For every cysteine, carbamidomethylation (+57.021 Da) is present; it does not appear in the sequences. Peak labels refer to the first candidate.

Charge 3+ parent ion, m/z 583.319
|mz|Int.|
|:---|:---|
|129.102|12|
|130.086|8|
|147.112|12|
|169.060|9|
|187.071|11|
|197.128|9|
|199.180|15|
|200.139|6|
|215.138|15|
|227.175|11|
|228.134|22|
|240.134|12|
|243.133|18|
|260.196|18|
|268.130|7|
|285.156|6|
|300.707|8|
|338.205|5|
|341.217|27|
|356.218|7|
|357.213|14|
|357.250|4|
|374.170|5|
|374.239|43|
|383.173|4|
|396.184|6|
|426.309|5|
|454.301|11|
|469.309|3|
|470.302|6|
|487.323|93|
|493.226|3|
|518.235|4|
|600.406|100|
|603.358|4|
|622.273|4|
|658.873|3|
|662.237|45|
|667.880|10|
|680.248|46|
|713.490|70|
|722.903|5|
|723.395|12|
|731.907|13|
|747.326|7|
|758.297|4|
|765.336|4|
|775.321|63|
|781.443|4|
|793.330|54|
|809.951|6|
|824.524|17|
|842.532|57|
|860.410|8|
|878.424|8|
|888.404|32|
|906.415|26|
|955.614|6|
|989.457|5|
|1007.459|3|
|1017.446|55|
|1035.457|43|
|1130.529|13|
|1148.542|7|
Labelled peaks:
147.11 y1 +K
260.20 y2 +L
374.24 y3 +N
487.32 y4 +L
600.41 y5 +L
300.71 y5^2+
713.49 y6 +I
357.25 y6^2+
842.53 y7 +E
955.61 y8 +L
603.36 y10^2+ +D(+21.98)I
667.88 y11^2+ +E
731.91 y12^2+ +Q
781.44 y13^2+ +V
809.95 y14^2+ +G
187.07 b2 +EG
680.25 b6
793.33 b7 +I
906.42 b8 +L
1035.46 b9 +E
1148.54 b10 +I
129.10 y1-H2O
130.09 y1-NH3
357.21 y3-NH3
824.52 y7-H2O
469.31 y8-H2O^2+
658.87 y11-H2O^2+
722.90 y12-H2O^2+
723.40 y12-NH3^2+
169.06 b2-H2O
268.13 b3-H2O
396.18 b4-H2O
662.24 b6-H2O
775.32 b7-H2O
888.40 b8-H2O
1017.45 b9-H2O
1130.53 b10-H2O
765.34 a7
878.42 a8
1007.46 a9
199.18 IL-CO internal
200.14 VQ-CO internal
215.14 LE-CO internal
227.18 IL internal
228.13 VQ internal
243.13 LE internal
285.16 GVQ internal
338.21 ILE-H2O internal
341.22 LLN internal
356.22 ILE internal
454.30 ILLN internal
493.23 ED(+21.98)IL internal
Leading candidate: EGVQEDILEILLNLK + a sodium ion in place of a proton (+21.982 Da) (site open)
Reliability: 90%
Close rivals: nothing close
Source protein: DNA-directed RNA polymerase subunit alpha (rpoA, P0A7Z6); Protein positions: 72-86; Species: Escherichia coli; Measured neutral mass: 1746.935 Da

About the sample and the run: Origin (species): Escherichia coli. Experimental condition: strain: K-12; material: cell pellet; medium: M9 minimal medium with glucose. The sample was digested using trypsin. Recorded with HCD fragmentation (instrument: Q Exactive Plus).